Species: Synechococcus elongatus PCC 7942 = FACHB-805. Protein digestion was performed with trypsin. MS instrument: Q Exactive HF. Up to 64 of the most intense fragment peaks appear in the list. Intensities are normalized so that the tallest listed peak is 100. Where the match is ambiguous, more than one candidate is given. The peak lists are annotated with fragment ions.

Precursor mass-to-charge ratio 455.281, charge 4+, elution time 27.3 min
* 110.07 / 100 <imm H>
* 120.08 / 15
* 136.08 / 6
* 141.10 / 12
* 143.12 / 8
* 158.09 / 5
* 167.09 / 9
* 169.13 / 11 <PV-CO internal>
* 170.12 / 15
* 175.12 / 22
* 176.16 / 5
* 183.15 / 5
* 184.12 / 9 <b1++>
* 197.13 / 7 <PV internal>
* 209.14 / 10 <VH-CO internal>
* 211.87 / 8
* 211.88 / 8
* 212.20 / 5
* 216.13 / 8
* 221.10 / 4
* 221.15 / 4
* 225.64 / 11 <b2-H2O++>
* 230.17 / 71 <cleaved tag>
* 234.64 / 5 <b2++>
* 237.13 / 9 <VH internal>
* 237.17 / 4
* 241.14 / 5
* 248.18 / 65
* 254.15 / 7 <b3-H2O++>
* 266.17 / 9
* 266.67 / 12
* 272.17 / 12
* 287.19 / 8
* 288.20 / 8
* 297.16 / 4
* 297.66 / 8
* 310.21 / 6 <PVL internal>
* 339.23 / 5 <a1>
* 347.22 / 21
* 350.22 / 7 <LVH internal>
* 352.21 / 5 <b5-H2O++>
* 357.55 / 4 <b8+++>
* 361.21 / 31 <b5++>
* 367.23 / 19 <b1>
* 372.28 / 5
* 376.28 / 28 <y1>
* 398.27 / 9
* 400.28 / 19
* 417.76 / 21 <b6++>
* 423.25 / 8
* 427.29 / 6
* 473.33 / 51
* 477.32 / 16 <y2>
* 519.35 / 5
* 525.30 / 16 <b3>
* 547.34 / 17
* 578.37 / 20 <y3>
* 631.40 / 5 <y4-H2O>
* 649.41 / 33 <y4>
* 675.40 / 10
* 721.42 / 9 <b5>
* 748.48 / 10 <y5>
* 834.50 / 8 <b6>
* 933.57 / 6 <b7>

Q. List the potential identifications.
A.
  (+229.16)-HTGPVLVHVATTK(+229.16) (confidence 99%)

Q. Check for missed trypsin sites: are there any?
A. Zero missed sites.

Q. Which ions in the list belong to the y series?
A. y1, y2, y3, y4 and y5.

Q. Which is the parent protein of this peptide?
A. 1-deoxy-D-xylulose-5-phosphate synthase (dxs, Q8GAA0), residues 271 to 283; the same sequence is also encoded elsewhere (other genes: 1).

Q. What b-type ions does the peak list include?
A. b1, b2, b3, b5, b6, b7 and b8.